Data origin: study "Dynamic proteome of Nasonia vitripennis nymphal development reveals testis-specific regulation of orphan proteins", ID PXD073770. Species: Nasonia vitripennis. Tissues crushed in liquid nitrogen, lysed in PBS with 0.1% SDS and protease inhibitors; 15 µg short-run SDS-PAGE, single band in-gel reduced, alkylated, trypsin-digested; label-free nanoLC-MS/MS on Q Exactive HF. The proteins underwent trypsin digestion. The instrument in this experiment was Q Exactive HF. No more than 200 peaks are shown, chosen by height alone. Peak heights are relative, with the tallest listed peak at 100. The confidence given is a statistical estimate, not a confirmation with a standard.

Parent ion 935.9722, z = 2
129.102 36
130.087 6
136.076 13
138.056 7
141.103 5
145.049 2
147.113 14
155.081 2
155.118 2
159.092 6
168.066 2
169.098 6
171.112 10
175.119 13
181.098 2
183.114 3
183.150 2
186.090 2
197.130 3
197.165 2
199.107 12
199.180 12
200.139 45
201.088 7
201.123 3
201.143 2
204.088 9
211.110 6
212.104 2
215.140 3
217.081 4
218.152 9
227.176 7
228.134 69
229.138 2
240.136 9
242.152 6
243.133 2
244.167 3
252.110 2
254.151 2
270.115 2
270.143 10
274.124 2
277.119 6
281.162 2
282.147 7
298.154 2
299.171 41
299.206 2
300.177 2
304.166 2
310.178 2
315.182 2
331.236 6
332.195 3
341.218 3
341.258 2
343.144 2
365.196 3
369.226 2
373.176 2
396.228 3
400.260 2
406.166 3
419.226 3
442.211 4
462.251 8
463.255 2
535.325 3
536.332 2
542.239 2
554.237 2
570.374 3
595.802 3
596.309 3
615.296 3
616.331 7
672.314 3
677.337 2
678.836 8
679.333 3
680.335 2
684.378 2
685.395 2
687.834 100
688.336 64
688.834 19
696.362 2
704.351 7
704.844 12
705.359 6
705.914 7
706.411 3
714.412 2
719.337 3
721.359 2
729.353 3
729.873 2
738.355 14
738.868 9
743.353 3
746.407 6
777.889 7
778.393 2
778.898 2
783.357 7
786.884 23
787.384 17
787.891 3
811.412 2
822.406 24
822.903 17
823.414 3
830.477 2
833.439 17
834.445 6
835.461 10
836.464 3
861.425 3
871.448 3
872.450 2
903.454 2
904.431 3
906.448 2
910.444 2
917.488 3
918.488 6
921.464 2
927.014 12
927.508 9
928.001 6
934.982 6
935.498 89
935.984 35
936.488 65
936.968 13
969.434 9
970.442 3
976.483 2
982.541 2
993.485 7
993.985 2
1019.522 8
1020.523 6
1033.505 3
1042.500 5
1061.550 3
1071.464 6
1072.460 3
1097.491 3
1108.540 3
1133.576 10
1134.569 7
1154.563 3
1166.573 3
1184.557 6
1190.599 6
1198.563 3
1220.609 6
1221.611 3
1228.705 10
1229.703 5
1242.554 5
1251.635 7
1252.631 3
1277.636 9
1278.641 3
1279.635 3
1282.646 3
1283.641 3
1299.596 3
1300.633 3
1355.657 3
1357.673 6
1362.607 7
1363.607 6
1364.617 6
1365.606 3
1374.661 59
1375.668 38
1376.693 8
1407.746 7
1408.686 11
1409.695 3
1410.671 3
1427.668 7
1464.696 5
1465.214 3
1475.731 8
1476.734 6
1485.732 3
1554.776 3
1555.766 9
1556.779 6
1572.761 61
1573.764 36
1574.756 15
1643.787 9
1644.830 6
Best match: NIAPTPGSNWSNTAELAK (confidence 0.99)
Theoretical neutral mass: 1869.9221 Da
Precursor error: +4.1 ppm
Intensity explained: 56%
Bonds covered: 13 of 17
Neutral mass: 1869.930 Da
Fragment ions: 147.113 y1+; 218.152 y2+; 331.236 y3+; 746.407 y7+; 833.439 y8+; 1019.522 y9+; 1133.576 y10+; 1220.609 y11+; 1277.636 y12+; 1374.661 y13+; 687.834 y13++; 1475.731 y14+; 738.355 y14++; 1572.761 y15+; 786.884 y15++; 1643.787 y16+; 822.406 y16++; 228.134 b2+; 299.171 b3+; 396.228 b4+; 129.102 y1-H2O+; 130.087 y1-NH3+; 201.123 y2-NH3+; 678.836 y13-H2O++; 729.353 y14-H2O++; 1554.776 y15-H2O+; 1555.766 y15-NH3+; 777.889 y15-H2O++; 211.110 b2-NH3+; 281.162 b3-H2O+; 282.147 b3-NH3+; 721.359 b8-NH3+; 200.139 a2+; 141.103 AP-CO internal; 155.081 PG internal; 169.098 AP internal; 171.112 PT-CO internal; 181.098 PT-H2O internal; 199.107 PT internal; 201.088 AE internal; 215.140 EL-CO internal; 243.133 EL internal; 270.143 APT internal; 542.239 PGSNW internal; 159.092 immonium W; 201.143 a2+ isotope; 229.138 b2+ isotope; 300.177 b3+ isotope; 679.333 y13-H2O++ isotope; 688.336 y13++ isotope; 688.834 y13++ 2nd isotope; 778.393 y15-H2O++ isotope; 778.898 y15-H2O++ 2nd isotope; 787.384 y15++ isotope; 787.891 y15++ 2nd isotope; 822.903 y16++ isotope; 834.445 y8+ isotope; 1020.523 y9+ isotope; 1221.611 y11+ isotope; 1278.641 y12+ isotope; 1279.635 y12+ 2nd isotope; 1375.668 y13+ isotope; 1476.734 y14+ isotope; 1556.779 y15-NH3+ isotope; 1573.764 y15+ isotope; 1574.756 y15+ 2nd isotope